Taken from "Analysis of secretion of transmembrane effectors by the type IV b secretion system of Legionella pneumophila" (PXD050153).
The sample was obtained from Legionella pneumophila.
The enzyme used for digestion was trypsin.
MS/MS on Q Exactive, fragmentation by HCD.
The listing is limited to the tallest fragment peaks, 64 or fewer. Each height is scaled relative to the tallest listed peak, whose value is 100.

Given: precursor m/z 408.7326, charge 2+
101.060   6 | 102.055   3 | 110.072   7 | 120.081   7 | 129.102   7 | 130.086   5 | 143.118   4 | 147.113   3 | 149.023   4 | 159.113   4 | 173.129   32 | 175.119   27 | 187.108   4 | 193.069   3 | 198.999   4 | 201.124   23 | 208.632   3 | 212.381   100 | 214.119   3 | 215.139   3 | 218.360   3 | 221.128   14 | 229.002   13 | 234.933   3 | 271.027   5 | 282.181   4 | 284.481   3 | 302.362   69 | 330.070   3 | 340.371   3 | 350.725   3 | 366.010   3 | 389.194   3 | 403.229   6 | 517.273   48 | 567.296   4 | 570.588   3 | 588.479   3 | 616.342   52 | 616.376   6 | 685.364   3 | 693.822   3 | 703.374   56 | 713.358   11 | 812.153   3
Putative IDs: {"LSVNIDR": 0.99}
Modified residues: none
Molecular formula: C34H61N11O12
Theoretical neutral mass: 815.4501 Da
Matched intensity: 45%
Cleavages seen: 5 of 6
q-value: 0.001
Measured neutral mass: 815.451 Da
Order taken from the database: I5-D6
Assignments: 159.113 SV-CO internal; 173.129 a_2; 175.119 y_1; 187.108 SV internal; 201.124 b_2; 214.119 VN internal; 282.181 b_3-H2O; 403.229 y_3; 517.273 y_4; 616.342 y_5; 685.364 y_6-H2O; 703.374 y_6